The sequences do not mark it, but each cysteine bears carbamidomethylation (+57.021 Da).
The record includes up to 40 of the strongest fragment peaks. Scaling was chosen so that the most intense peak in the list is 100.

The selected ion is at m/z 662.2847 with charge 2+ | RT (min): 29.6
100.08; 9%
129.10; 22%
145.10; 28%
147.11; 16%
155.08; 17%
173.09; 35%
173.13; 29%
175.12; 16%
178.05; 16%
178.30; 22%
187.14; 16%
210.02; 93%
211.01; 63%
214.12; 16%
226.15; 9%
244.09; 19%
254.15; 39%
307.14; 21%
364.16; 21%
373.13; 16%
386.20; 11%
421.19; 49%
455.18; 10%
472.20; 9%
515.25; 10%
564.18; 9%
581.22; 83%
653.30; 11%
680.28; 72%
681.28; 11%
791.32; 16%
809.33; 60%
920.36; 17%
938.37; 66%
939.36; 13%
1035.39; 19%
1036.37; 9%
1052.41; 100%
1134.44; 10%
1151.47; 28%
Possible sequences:
1) ATVNEEVCGGCK (confidence 0.99)
Modified residues: only the fixed ones
Monoisotopic mass: 1322.5595 Da
Precursor error: -3.5 ppm
Backbone bonds with an ion: 10 of 11
Taxon: Methanococcus maripaludis
Peaks accounted for:
mz,ion
147.11,y1
307.14,y2
364.16,y3
421.19,y4
581.22,y5
680.28,y6
809.33,y7
938.37,y8
1052.41,y9
1151.47,y10
173.09,b2
386.20,b4
515.25,b5
129.10,y1-H2O
564.18,y5-NH3
791.32,y7-H2O
920.36,y8-H2O
1035.39,y9-NH3
155.08,b2-H2O
254.15,b3-H2O
145.10,a2
214.12,internal VN
244.09,internal NE
373.13,internal NEE
472.20,internal VNEE

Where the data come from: The sample was taken from Methanococcus maripaludis. Experimental condition: material: Strep-Tactin affinity-purified protein complexes. Proteins were digested with trypsin. Instrument used: Orbitrap Fusion Lumos.